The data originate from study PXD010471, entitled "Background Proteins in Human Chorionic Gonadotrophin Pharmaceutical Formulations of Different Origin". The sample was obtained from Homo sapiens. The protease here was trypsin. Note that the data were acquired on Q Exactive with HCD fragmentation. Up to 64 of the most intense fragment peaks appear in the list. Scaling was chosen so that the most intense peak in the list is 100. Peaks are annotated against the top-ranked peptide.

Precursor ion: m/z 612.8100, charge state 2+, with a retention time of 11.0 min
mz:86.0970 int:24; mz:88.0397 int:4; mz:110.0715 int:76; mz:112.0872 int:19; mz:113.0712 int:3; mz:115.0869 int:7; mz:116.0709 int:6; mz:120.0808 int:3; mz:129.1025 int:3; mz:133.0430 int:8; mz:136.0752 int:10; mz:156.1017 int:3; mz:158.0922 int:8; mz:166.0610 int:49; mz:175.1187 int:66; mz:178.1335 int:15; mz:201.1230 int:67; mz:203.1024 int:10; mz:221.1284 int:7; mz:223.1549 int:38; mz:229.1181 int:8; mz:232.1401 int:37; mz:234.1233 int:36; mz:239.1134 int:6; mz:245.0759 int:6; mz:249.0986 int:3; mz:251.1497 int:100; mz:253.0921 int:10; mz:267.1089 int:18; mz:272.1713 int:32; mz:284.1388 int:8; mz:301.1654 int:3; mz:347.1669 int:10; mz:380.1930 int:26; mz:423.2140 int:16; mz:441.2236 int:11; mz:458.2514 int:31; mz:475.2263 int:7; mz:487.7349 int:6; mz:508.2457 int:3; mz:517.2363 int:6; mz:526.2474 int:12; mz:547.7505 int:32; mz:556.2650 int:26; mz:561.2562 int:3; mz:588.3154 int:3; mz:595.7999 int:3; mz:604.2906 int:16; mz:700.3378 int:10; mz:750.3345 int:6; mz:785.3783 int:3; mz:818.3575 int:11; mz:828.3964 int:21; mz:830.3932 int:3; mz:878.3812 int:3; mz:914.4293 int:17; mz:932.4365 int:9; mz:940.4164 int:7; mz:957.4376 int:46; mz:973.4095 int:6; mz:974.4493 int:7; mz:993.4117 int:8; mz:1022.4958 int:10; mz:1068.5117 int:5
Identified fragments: y1 +R at 175.1187 | y3 +PW at 458.2514 | y6^2 +QCR at 423.2140 | y7^2 +E at 487.7349 | y8^2 +H at 556.2650 | b2 +LH at 251.1497 | b3 +E at 380.1930 | y1-NH3 at 158.0922 | y3-NH3 at 441.2236 | y5-NH3 at 700.3378 | y6-NH3 at 828.3964 | y7-NH3 at 957.4376 | y8-NH3^2 at 547.7505 | b6-NH3 at 750.3345 | b8-NH3^2 at 517.2363 | a2 at 223.1549 | prec-NH3^2 at 604.2906 | int(HE-CO) at 239.1134 | int(HE-H2O) at 249.0986 | int(HE) at 267.1089 | int(PW) at 284.1388 | imm L/I at 86.0970 | imm H at 110.0715 | imm R-NH3 at 112.0872
Call: LHEQCRPWR (prob. 0.99)
Mods: none; Elemental formula: C53H81N19O13S; Calculated mass: 1223.5982 Da; Error: +5.9 ppm; Intensity explained: 57%; Bonds covered: 5 of 8; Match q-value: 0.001; Protein's organism: Homo sapiens; Observed mass: 1223.605 Da